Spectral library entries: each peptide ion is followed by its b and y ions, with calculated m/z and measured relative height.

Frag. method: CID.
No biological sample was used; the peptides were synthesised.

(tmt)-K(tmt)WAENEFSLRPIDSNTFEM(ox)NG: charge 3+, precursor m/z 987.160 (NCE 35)
337.118 42 y3
387.257 21 b2^2+
422.776 21 b3^2+
466.160 21 y4
487.297 63 b4^2+
544.319 63 b5^2+
587.428 63 b1
608.840 158 b6^2+
613.229 42 y5
682.374 221 b7^2+
698.812 21 y12^2+
714.276 53 y6
725.890 116 b8^2+
755.354 21 y13^2+
773.507 168 b2
782.432 63 b9^2+
828.319 53 y7
844.545 53 b3
860.483 747 b10^2+
872.404 42 y15^2+
909.009 84 b11^2+
915.351 105 y8
936.925 53 y16^2+
973.587 32 b4
1023.065 999 b13^2+
1030.378 21 y9
1058.468 21 y18^2+
1066.581 42 b14^2+
1087.630 21 b5
1093.987 21 y19^2+
1123.602 284 b15^2+
1143.462 32 y10
1174.126 284 b16^2+
1216.673 63 b6
1240.515 221 y11
1247.660 484 b17^2+
1312.182 726 b18^2+
1363.741 32 b7
1385.699 137 b19^2+
1396.616 32 y12
1509.700 11 y13
1563.857 21 b9
1596.732 21 y14
1743.801 11 y15
1817.011 21 b11

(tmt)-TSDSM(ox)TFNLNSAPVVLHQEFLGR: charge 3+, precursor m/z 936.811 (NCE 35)
345.224 22 y3
443.730 89 y7^2+
492.293 89 y4
500.272 67 y8^2+
533.277 244 b3
549.806 89 y9^2+
620.309 22 b4
621.336 488 y5
647.867 710 y11^2+
683.385 133 y12^2+
726.902 133 y13^2+
749.394 311 y6
767.344 155 b5
783.923 111 y14^2+
840.465 44 y15^2+
868.392 155 b6
886.453 466 y7
897.487 67 y16^2+
971.021 44 y17^2+
999.537 289 y8
1015.460 200 b7
1030.520 133 b17^2+
1094.549 67 b18^2+
1098.605 178 y9
1129.503 200 b8
1138.578 155 y20^2+
1159.070 133 b19^2+
1197.674 44 y10
1232.604 89 b20^2+
1242.587 133 b9
1289.146 111 b21^2+
1294.727 999 y11
1317.657 44 b22^2+
1356.630 44 b10
1365.764 89 y12
1443.662 44 b11
1452.796 89 y13
1514.699 244 b12
1566.839 89 y14
1710.821 22 b14
1922.973 44 b16

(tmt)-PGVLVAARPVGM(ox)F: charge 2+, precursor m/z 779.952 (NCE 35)
313.122 31 y2
370.143 31 y3
384.244 281 b2
482.258 62 y9^2+
483.313 999 b3
497.324 531 b8^2+
545.850 62 b9^2+
566.264 468 y5
595.385 406 b10^2+
596.397 905 b4
616.845 156 y12^2+
623.895 281 b11^2+
695.465 874 b5
697.413 812 b12^2+
722.365 219 y6
766.502 406 b6
793.403 187 y7
837.540 406 b7
864.440 562 y8
963.508 687 y9
993.641 780 b8
1076.592 843 y10
1090.693 94 b9
1175.661 125 y11
1189.762 94 b10
1232.682 125 y12

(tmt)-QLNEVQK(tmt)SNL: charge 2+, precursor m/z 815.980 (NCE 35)
358.229 180 b1
471.313 90 b2
585.356 110 b3
637.369 10 y9^2+
649.895 999 b7^2+
690.435 140 y4
693.411 160 b8^2+
714.398 350 b4
750.433 839 b9^2+
917.562 220 y6
941.525 100 b6
1046.604 100 y7
1160.647 150 y8
1273.731 170 y9
1385.815 10 b8

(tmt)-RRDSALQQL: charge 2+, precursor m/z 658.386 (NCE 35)
260.160 50 y2
372.719 30 b4^2+
386.271 190 b1
388.219 50 y3
408.238 50 b5^2+
464.780 70 b6^2+
465.754 80 y8^2+
501.303 90 y4
528.809 330 b7^2+
542.372 190 b2
572.340 200 y5
592.839 999 b8^2+
659.372 20 y6
744.431 30 b4
774.399 20 y7
815.469 30 b5
928.553 30 b6
930.500 90 y8
1056.611 10 b7

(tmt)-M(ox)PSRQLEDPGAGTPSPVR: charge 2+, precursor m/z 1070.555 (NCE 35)
938.505 999 y10
1053.532 50 y11
1087.577 20 b7
1202.604 509 b8